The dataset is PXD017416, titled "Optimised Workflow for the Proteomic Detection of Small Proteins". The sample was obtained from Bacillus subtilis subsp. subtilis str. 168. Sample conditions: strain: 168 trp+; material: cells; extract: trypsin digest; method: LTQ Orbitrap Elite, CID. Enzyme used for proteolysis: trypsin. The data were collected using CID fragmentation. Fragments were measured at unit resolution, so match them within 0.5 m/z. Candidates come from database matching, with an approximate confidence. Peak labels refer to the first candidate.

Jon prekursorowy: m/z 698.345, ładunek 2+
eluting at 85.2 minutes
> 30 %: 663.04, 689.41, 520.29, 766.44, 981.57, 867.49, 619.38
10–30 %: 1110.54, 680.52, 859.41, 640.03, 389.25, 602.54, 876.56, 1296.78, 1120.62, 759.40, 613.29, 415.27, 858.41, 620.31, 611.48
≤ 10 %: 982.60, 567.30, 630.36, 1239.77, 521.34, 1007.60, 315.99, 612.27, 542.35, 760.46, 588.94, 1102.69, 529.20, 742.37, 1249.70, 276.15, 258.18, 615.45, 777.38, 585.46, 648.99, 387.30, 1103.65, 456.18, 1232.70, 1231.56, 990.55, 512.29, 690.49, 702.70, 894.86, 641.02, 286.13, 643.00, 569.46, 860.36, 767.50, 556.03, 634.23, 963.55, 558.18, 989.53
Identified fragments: 276.15 = y2 | 389.25 = y3 | 520.29 = y4 | 619.38 = y5 | 766.44 = y6 | 867.49 = y7 | 981.57 = y8 | 1110.54 = y9 | 1239.77 = y10 | 1296.78 = y11 | 648.99 = y11^2+ | 286.13 = b3 | 415.27 = b4 | 529.20 = b5 | 630.36 = b6 | 777.38 = b7 | 876.56 = b8 | 1007.60 = b9 | 1120.62 = b10 | 1249.70 = b11 | 963.55 = y8-H2O | 611.48 = y10-H2O^2+ | 640.03 = y11-H2O^2+ | 512.29 = b5-NH3 | 613.29 = b6-NH3 | 759.40 = b7-H2O | 858.41 = b8-H2O | 859.41 = b8-NH3 | 989.53 = b9-H2O | 990.55 = b9-NH3 | 1102.69 = b10-H2O | 1231.56 = b11-H2O | 1232.70 = b11-NH3 | 387.30 = a4 | 689.41 = precursor-H2O^2+ | 521.34 = y4 isotope | 620.31 = y5 isotope | 767.50 = y6 isotope | 860.36 = b8-NH3 isotope | 982.60 = y8 isotope
Proposed peptide: VGEENTFVMLEK
Conf.: 99%
Formula: C61H98N14O21S
Intensity explained: 71%
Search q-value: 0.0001
Protein match: Putative monooxygenase YcnE (ycnE, P94425)
Residues whose order the peaks leave open: none